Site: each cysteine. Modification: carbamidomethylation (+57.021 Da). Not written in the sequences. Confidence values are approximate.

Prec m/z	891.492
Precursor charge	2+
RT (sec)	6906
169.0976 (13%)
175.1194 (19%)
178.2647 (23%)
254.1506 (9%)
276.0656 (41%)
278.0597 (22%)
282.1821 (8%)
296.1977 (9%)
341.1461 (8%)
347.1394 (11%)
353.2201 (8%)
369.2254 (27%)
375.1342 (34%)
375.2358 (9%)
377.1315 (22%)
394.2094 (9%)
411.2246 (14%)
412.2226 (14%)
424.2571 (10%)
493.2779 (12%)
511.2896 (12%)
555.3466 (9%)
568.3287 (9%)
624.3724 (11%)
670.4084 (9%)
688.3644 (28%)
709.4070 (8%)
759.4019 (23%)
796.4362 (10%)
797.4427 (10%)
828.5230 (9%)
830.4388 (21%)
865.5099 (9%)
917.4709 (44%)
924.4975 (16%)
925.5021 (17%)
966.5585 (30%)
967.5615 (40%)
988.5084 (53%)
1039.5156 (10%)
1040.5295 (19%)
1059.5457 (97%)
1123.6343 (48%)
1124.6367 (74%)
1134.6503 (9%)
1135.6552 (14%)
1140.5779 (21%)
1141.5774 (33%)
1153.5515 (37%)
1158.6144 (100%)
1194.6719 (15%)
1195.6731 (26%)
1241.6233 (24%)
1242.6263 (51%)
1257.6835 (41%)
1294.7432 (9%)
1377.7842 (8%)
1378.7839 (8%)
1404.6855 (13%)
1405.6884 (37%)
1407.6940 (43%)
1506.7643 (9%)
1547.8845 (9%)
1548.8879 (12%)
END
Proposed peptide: ISAGPVVVAASAAPETVSR (high)
Monoisotopic mass: 1780.9683 Da | Explained intensity: 35% | Cleavages seen: 9 of 18 | Protein: 3-oxo-tetronate kinase (RHE_PF00347, Q2JYU9) | Residues whose order the peaks leave open: I1-V6, P14-S18
Peak labels: 175.1194 is y1, 254.1506 is b3-H2O, 296.1977 is PVV internal, 353.2201 is GPVV internal, 624.3724 is b7, 688.3644 is y6, 759.4019 is y7, 830.4388 is y8, 865.5099 is b10, 917.4709 is y9, 988.5084 is y10, 1059.5457 is y11, 1141.5774 is y12-NH3, 1158.6144 is y12, 1257.6835 is y13

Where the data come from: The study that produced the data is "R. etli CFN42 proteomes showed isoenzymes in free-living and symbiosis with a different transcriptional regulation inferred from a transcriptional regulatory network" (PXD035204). Species sampled: Rhizobium etli CFN 42. Experimental condition: strain: CFN42; material: free-living cells; setting: free-living culture; time: 6 h growth; medium: minimal medium with ammonium chloride and succinate. enzyme=trypsin. Tandem mass spectra were obtained on LTQ by means of HCD fragmentation.